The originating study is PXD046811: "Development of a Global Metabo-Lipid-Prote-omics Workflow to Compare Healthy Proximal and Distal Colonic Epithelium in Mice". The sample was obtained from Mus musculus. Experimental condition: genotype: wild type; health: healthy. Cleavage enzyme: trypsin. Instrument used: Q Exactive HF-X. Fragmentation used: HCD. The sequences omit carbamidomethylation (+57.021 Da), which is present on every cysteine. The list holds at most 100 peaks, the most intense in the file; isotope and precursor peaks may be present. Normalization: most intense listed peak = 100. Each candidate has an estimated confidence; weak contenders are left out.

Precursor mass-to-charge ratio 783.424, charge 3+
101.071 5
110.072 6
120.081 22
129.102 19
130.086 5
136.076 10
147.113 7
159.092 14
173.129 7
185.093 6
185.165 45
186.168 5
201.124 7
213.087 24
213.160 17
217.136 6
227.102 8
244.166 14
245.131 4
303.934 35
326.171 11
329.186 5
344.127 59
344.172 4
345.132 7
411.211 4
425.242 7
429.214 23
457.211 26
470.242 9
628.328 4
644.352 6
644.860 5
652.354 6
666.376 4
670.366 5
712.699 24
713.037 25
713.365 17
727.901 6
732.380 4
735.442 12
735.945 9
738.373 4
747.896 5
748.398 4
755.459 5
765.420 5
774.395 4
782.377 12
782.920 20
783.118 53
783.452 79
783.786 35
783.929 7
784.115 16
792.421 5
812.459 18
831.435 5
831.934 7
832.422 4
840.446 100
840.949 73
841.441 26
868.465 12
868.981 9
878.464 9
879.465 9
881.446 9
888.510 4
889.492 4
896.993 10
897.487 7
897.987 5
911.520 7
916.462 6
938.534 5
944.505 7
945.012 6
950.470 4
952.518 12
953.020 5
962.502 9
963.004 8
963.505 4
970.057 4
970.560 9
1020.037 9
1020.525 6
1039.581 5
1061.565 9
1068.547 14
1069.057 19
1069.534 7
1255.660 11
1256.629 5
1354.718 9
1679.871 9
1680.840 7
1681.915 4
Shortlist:
#1 LVPDMIPEVVSEQVSSYLSKK, probability 99%
Mods: none; Calculated monoisotopic mass: 2347.2345 Da; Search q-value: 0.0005; Protein match: Cytosolic non-specific dipeptidase (Cndp2, Q9D1A2); Location: 344-364; Precursor neutral mass: 2347.250 Da; Order not shown by the fragments: L1-V2, P7-V9, S11-E12, S15-K20
Fragment assignments:
y15^2: 840.446
y15^2+i: 840.949
internal-PDM: 344.127
a2: 185.165
internal-PDMI: 457.211
y19^3+i: 713.037
y19^3: 712.699
y19^2+i: 1069.057
y1-18: 129.102
y7: 812.459
b2: 213.160
y19^3+2i: 713.365
y19^2: 1068.547
y11: 1255.660
internal-PEV: 326.171
immonium Y: 136.076
y16^2: 896.993
y17^2: 962.502
y15: 1679.871
y18^2: 1020.037
y12: 1354.718
y17^2+i: 963.004
y15-17^2: 831.934
y8: 911.520
y16^2+i: 897.487
y1: 147.113
b4: 425.242
internal-PDM+i: 345.132
a2+i: 186.168
y15-18^2: 831.435
y1-17: 130.086
y9: 1039.581
immonium Q: 101.071
y16^2+2i: 897.987
y11^2: 628.328
y17^2+2i: 963.505